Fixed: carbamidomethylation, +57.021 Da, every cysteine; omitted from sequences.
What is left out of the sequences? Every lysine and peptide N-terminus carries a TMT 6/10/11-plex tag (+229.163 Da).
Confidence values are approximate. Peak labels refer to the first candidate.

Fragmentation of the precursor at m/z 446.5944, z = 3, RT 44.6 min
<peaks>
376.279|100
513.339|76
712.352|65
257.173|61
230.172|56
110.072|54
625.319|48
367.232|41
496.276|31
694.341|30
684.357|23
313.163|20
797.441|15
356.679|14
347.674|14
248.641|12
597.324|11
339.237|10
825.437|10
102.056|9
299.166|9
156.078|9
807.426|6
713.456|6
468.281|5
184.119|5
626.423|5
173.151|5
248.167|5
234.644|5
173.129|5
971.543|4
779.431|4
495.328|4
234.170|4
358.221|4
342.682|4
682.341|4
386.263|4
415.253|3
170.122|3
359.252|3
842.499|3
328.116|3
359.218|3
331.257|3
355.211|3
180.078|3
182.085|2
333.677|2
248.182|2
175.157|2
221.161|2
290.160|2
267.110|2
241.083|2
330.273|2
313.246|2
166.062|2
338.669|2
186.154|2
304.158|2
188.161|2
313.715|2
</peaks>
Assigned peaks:
mz,ion
376.279,y1
513.339,y2
257.173,y2^2
626.423,y3
313.715,y3^2
713.456,y4
842.499,y5
971.543,y6
367.232,b1
184.119,b1^2
496.276,b2
248.641,b2^2
625.319,b3
313.163,b3^2
712.352,b4
356.679,b4^2
825.437,b5
359.252,y1-17
495.328,y2-18
304.158,b3-18^2
694.341,b4-18
347.674,b4-18^2
807.426,b5-18
339.237,a1
468.281,a2
597.324,a3
684.357,a4
797.441,a5
102.056,imm(E)
110.072,imm(H)
230.172,whole tag
Peptide: HEESIHK
Chance of being right: 99%
Modifications: only the fixed ones
Formula: C53[13C]8H98N14[15N]2O17
Precursor mass error: +8.1 ppm
Share of listed intensity explained: 87%
Bonds covered: 6 of 6
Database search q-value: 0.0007
From protein: FAD dependent oxidoreductase (Dhaf_3145, B8G1B5)
Position in protein: 550-556
Residues whose order the peaks leave open: none

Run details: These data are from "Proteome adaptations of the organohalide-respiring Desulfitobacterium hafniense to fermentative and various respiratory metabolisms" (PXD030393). This one is from Desulfitobacterium hafniense DCB-2. Recorded for this sample: strain: DCB-2; material: cells; extract: OFF-Gel peptide fraction; fraction: 08. Protein digestion was performed with trypsin. How were the spectra acquired? On Orbitrap Fusion Lumos, using HCD.